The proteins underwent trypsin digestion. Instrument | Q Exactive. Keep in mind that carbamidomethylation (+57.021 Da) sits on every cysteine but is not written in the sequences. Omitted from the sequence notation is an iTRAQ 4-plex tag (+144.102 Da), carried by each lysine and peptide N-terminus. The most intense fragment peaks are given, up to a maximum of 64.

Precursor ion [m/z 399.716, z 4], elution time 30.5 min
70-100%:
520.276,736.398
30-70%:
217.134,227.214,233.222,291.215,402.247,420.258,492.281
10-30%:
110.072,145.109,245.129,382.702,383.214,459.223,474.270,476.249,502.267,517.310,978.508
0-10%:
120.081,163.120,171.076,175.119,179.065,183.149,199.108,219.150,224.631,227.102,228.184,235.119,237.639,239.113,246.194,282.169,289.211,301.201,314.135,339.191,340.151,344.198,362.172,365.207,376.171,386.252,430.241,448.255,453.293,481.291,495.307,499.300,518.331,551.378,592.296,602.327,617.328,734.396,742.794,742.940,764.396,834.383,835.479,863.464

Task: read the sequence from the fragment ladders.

From precursor m/z 399.716 and charge 4+, the neutral mass comes to 1594.835 Da.

From a start of water plus a proton (19.018), the y ions read from the C-terminal end:
y1 291.215: +272.197 = K(+144.10)
y2 420.258: +129.043 = E
y3 517.310: +97.052 = P
Last y ion to MH+: 1078.53 = an unread stretch

Start at 1.007 (a proton) and follow the b series from the N-terminus:
b1 282.169: +281.162 = H with the terminal +144.10
b2 383.214: +101.045 = T
b3 520.276: +137.062 = H
b4 617.328: +97.052 = P
b5 764.396: +147.068 = F
b6 863.464: +99.068 = V

Between the cleavages of b 863.464 and y 517.310, by the precursor mass: 216.08 = a gap consistent with D + T, or E + S

So far the sequence reads HTHPFV(216.08 Da)PEK, with masses in place of the unread parts.

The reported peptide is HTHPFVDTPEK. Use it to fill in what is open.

The gap of 216.08 is DT, calculated 216.075.
The whole peptide comes to 1594.835 Da, against 1594.835 measured.

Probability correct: 0.99
Matched peaks:
  110.072 immonium H
  120.081 immonium F
  145.109 tag ion
  199.108 int TP
  217.134 int PF-CO
  227.102 int PE
  235.119 int HP
  239.113 int TH
  245.129 int PF
  282.169 b1
  291.215 y1
  314.135 int DTP
  344.198 int PFV
  362.172 int FVD
  365.207 b2-H2O
  382.702 b5++
  383.214 b2
  402.247 y2-H2O
  420.258 y2
  459.223 int PFVD
  492.281 a3
  499.300 y3-H2O
  502.267 b3-H2O
  517.310 y3
  520.276 b3
  617.328 b4
  736.398 a5
  764.396 b5
  863.464 b6